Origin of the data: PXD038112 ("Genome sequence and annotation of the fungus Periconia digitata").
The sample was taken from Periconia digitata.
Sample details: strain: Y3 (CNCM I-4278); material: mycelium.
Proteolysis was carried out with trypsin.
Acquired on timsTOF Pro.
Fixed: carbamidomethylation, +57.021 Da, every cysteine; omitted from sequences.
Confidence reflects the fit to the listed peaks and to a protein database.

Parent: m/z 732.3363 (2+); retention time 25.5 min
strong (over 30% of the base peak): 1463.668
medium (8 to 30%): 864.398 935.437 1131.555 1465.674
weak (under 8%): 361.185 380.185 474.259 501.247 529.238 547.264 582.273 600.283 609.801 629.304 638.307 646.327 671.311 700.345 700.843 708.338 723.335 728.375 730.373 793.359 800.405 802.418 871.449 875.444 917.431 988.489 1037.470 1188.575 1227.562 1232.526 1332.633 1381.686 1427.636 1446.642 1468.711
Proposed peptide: MGSGPVAAM[Oxidation]VWEGR (prob. 0.99)
Elemental formula: C62H98N18O19S2 | Calculated monoisotopic mass: 1462.6697 Da | Precursor mass error: -8.0 ppm | Backbone bonds with an ion: 11 of 13 | From protein: Nucleoside diphosphate kinase (PDIGIT_LOCUS3089, A0A9W4U7X8) | Location: 100-113 | Taxon: Periconia digitata | Cleavage: one end was not made by the enzyme
Identified fragments:
mz,ion
361.185,y3
501.247,a6
529.238,b6
547.264,y4
582.273,b7-H2O
600.283,b7
629.304,y5-NH3
638.307,y12++
646.327,y5
671.311,b8
723.335,precursor-H2O++
793.359,y6
800.405,y7-CH4SO
864.398,y7
917.431,b10
935.437,y8
1131.555,y10
1188.575,y11
1232.526,b12
1332.633,y13
1463.668,precursor